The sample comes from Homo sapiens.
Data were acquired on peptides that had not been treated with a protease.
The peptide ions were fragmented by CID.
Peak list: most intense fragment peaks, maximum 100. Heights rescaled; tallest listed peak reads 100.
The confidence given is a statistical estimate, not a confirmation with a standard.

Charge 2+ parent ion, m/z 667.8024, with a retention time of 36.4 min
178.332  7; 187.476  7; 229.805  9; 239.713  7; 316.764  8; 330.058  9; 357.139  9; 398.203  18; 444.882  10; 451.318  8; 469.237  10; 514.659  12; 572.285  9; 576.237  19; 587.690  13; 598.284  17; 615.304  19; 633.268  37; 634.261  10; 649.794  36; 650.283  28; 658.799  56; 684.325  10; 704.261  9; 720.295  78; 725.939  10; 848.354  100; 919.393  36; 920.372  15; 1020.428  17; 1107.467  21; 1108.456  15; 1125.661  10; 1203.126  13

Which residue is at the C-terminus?
Histidine (H).

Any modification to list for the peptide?
No modifications to list.

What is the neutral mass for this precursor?
Applying (m/z − 1.00728) × 2 yields 1333.590 Da.

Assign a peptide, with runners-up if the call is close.
1. LNSTAGASGGAYEH - confident

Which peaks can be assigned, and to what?
398.20: b4-18, 469.24: b5-18, 576.24: y5, 598.28: b7-17, 615.30: b7, 633.27: y6, 658.80: prec-18^2, 684.33: b8-18, 720.30: y7, 848.35: y9, 919.39: y10, 1020.43: y11, 1107.47: y12